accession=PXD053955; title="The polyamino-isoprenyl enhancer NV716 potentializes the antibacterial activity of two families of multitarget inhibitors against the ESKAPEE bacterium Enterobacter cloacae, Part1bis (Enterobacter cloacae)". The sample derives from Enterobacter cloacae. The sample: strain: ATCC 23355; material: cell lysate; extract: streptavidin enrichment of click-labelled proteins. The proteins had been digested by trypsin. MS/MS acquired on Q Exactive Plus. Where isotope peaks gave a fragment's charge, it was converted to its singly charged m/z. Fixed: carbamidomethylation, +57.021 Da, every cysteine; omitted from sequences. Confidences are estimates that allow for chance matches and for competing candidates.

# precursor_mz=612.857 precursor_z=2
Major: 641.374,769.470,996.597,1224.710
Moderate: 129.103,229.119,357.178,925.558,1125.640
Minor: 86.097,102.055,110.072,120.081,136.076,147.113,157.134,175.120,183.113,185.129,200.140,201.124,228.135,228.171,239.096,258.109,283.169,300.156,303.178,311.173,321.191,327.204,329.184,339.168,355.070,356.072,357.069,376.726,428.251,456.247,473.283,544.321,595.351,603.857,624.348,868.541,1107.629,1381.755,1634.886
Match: VEAGVKPAGLGAR
Match probability: 0.99
Mods: none
Chemical formula: C53H93N17O16
Share of listed intensity explained: 86%
Bond coverage: 10 of 12
Observed mass: 1223.699 Da
Order taken from the database: G9-L10, G11-A12
What each peak is: 175.120: y1, 303.178: y3, 473.283: y5, 544.321: y6, 641.374: y7, 321.191: y7++, 769.470: y8, 868.541: y9, 925.558: y10, 996.597: y11, 1125.640: y12, 229.119: b2, 300.156: b3, 357.178: b4, 456.247: b5, 624.348: y7-NH3, 1107.629: y12-H2O, 339.168: b4-H2O, 201.124: a2, 329.184: a4, 428.251: a5, 603.857: p-H2O++, 1224.710: p, 228.135: AGV internal, 228.171: VK internal, 258.109: EAG internal, 86.097: L/I immonium, 102.055: E immonium